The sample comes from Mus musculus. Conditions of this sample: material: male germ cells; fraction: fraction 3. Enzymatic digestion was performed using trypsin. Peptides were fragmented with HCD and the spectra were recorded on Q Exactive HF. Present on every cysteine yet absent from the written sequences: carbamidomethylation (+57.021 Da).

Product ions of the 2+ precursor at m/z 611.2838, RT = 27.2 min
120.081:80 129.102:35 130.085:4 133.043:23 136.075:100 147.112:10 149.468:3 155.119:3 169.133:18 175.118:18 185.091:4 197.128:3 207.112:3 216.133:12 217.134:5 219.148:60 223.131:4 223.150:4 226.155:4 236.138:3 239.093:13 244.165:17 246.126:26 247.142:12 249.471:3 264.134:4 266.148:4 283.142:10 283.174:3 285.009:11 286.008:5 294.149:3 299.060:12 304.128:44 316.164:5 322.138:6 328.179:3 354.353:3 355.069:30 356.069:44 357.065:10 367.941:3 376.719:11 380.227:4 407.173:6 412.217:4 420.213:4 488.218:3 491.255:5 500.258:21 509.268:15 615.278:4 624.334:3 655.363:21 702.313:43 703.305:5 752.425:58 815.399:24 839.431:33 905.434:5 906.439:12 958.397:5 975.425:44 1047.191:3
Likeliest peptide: FVCISDTHSR
Conf.: 0.99
Competing matches: none found
Monoisotopic mass: 1220.5608 Da
Mass error: -6.3 ppm
Matched intensity: 34%
Backbone bonds with an ion: 6 of 9
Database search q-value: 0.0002
Taxon: Mus musculus
Order not fixed by the main ion series: F1-V2, T7-S9
Matched peaks:
  175.12 y1 +R
  500.26 y4 +THS
  615.28 y5 +D
  702.31 y6 +S
  815.40 y7 +I
  975.43 y8 +C
  488.22 y8^2
  247.14 b2 +FV
  407.17 b3 +C
  958.40 y8-NH3
  219.15 a2
  120.08 imm F
  133.04 imm C(cam)